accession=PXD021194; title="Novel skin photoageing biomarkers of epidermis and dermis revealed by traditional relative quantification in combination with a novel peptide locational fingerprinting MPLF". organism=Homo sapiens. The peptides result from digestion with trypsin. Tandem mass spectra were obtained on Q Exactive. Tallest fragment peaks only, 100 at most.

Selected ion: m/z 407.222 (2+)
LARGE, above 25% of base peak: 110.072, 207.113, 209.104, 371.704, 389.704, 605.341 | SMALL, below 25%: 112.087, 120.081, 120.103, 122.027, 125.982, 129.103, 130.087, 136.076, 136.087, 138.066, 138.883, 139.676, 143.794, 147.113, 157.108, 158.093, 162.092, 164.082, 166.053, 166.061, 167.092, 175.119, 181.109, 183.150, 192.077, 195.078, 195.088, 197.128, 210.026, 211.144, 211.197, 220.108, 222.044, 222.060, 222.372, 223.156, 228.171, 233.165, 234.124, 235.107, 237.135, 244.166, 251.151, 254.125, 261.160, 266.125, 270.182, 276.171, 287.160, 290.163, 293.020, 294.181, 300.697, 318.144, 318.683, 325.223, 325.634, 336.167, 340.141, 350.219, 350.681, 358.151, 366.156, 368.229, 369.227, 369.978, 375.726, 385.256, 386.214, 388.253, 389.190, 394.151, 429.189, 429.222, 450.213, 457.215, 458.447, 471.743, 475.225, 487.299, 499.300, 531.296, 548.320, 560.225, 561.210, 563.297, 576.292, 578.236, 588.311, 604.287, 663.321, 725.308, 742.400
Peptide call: AHGLKC(+57.02)K (moderate, 80%)
Fragment assignments:
605.341	y5
209.104	b2
110.072	immonium H
371.704	y6++
181.109	a2
147.113	y1
548.320	y4
129.103	y1-H2O
130.087	y1-NH3
266.125	b3
195.088	HG internal
742.400	y6
588.311	y5-NH3
167.092	HG-CO internal
531.296	y4-NH3